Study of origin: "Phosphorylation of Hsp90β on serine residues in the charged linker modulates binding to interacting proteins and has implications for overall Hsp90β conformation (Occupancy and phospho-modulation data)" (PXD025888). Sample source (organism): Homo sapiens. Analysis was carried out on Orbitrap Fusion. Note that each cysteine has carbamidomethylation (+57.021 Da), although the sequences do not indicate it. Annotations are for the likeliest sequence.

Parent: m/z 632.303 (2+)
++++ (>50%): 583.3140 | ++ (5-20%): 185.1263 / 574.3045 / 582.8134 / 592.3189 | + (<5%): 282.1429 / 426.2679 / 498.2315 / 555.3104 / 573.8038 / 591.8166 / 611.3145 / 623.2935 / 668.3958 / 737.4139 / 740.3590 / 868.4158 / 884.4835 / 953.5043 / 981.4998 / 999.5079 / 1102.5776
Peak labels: 185.1263 = y1; 282.1429 = b2; 426.2679 = y3; 498.2315 = b4-98; 555.3104 = y4; 583.3140 = p-98^2+; 611.3145 = b5-98; 623.2935 = p-18^2+; 668.3958 = y5; 737.4139 = y6-98; 740.3590 = b6-98; 868.4158 = b7-98; 884.4835 = y7-98; 981.4998 = b8-98; 999.5079 = y8-98
Proposed peptide: R(+10.01)DFS(+79.97)LEQLR(+10.01) (prob. 0.99)
Modifications: a heavy SILAC label on R1, phosphorylation on S4 and a heavy SILAC label on R9; Elemental formula: C38[13C]12H83N8[15N]8O19P; Share of listed intensity explained: 76%; Bonds covered: 5 of 8; Protein: Membrane-associated progesterone receptor component 2 (PGRMC2, O15173)